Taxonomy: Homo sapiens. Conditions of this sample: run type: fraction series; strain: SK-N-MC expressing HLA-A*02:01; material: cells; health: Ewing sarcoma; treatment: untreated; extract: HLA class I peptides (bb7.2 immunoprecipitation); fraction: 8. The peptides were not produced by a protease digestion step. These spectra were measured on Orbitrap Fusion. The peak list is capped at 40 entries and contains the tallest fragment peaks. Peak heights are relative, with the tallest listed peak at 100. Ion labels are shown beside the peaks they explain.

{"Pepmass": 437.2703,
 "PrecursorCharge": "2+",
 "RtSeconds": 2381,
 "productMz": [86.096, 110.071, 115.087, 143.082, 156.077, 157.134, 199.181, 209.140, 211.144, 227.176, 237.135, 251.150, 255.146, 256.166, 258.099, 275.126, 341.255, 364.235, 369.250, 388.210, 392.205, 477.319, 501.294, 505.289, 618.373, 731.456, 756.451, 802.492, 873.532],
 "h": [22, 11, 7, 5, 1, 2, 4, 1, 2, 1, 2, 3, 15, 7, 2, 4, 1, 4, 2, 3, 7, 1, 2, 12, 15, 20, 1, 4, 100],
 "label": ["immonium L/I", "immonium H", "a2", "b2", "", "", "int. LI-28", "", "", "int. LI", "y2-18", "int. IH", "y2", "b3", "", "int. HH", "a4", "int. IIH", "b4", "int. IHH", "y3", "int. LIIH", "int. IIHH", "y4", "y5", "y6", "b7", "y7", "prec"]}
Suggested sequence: AALIIHHV - 99%
Molecular formula: C41H68N12O9; Mass error: +3.2 ppm; Explained intensity: 97%; Bonds covered: 7 of 7; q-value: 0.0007; Neutral mass: 872.526 Da; Order not fixed by the main ion series: none